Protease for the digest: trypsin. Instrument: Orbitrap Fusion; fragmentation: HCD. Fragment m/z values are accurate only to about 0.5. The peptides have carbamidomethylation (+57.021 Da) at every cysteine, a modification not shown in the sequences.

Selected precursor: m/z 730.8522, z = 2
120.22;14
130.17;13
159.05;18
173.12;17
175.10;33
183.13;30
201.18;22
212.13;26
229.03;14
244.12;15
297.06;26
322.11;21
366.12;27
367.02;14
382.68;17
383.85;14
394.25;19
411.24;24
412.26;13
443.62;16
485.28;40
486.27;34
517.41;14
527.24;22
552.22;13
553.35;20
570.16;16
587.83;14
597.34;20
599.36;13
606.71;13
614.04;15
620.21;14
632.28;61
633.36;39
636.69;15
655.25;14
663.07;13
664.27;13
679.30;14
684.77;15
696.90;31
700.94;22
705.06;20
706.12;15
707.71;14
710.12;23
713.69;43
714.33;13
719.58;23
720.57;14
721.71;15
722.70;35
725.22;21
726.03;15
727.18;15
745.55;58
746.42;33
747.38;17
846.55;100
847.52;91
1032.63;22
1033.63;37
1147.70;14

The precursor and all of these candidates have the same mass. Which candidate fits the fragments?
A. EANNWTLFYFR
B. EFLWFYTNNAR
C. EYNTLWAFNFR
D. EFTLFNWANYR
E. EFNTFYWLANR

(A)

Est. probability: 99%
Labelled peaks:
ion	m/z
immonium F	120.22
immonium W	159.05
a2	173.12
y1	175.10
b2-H2O	183.13
b2	201.18
b3-H2O	297.06
y2	322.11
b4-H2O	411.24
y3	485.28
b5-H2O	597.34
y4	632.28
p-NH3^2	722.70
y5	745.55
y5+i	746.42
y6	846.55
y7	1032.63